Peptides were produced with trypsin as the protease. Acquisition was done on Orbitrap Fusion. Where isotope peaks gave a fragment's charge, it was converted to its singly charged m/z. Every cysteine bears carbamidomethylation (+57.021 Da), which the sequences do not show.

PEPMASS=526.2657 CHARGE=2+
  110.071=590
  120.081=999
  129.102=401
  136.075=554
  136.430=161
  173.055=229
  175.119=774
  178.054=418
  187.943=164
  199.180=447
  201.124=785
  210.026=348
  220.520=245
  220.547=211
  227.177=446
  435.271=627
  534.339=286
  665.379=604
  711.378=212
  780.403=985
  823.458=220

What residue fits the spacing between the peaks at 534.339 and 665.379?
The separation is 131.040, consistent with methionine (M) at residue mass 131.040.

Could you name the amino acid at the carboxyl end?
R = arginine.

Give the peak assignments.
imm. F 120.081; y6 780.403; y1 175.119; y3 435.271; y5 665.379; y4 534.339; b2 173.055

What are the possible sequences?
* GDVDMVIFR, probability 99%